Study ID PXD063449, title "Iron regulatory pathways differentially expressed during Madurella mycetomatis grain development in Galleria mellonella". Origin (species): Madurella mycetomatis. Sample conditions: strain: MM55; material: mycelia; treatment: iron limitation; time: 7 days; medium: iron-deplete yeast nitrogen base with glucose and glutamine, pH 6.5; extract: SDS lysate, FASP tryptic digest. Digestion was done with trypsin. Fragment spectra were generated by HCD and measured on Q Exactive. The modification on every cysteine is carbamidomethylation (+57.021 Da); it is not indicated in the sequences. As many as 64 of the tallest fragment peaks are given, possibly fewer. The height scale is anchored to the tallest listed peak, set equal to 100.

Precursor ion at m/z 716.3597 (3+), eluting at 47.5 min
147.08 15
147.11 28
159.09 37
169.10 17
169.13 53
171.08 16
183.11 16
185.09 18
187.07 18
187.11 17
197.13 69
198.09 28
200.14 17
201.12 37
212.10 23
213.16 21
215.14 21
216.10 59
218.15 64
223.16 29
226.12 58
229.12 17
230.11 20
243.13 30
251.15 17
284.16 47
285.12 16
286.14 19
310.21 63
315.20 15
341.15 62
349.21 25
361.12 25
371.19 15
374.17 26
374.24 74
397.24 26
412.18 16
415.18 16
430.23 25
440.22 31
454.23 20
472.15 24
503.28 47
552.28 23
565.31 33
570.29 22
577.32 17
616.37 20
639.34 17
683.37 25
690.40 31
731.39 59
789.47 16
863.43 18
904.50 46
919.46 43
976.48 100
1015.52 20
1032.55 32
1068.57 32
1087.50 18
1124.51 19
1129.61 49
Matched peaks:
147.11,y1
200.14,y2-H2O
201.12,y2-NH3
218.15,y2
243.13,y5-H2O 2+
284.16,int. SPV
286.14,int. EGV
310.21,int. PVI
361.12,int. GGMD
374.17,b4
374.24,y4
397.24,int. SPVI
415.18,int. DIEG
503.28,y5
552.28,b6-H2O
570.29,b6
616.37,y6
683.37,b7
731.39,y7
919.46,y9
976.48,y10
1087.50,y11-NH3
Candidate: ASQSPVIVSSSQGGMDIEGVAK - 0.99
Modifications: none
Formula: C89H151N25O34S
Calculated mass: 2146.0576 Da
Precursor error: -0.2 ppm
Intensity explained: 42%
Cleavages seen: 11 of 21
Species: Madurella mycetomatis
Neutral mass: 2146.057 Da